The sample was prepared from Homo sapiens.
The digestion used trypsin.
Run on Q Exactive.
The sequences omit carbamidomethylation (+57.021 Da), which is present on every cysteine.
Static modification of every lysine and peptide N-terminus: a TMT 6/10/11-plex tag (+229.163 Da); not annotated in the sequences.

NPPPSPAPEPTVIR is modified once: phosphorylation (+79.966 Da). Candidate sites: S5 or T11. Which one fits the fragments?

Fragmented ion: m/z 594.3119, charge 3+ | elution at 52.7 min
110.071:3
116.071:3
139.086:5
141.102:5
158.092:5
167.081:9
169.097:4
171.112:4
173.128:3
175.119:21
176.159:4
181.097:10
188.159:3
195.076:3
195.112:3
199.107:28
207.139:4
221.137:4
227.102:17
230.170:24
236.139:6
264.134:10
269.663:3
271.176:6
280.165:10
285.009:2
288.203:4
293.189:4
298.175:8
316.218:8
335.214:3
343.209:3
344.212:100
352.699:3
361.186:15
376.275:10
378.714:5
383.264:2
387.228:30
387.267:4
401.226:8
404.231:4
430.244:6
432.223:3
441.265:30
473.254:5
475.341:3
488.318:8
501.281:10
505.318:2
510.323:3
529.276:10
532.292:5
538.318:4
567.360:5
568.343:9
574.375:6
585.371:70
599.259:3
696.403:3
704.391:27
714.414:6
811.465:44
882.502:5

The site of modification is S5; the peptide is NPPPS(ph)PAPEPTVIR. A modification at S5 accounts for y4 at 488.318, y5 at 585.371 and y7 at 811.465, whereas one at T11 does not.

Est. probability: 99%
Fragment matches:
ion	m/z
y1 +R	175.119
y2 +I	288.203
y3 +V	387.267
y4 +T	488.318
y5 +P	585.371
y5^2	293.189
y6 +E	714.414
y7 +P	811.465
y8 +A	882.502
b1 +N	344.212
b2 +P	441.265
b3 +P	538.318
y1-NH3	158.092
y2-NH3	271.176
y5-H2O	567.360
y5-NH3	568.343
y6-H2O	696.403
b5-H3PO4	704.391
a1	316.218
a3	510.323
int. PA-CO	141.102
int. PA	169.097
int. PT-CO	171.112
int. PT-H2O	181.097
int. PP	195.112
int. PT	199.107
int. PE	227.102
int. PTV-H2O	280.165
int. PTV	298.175
tag ion	230.170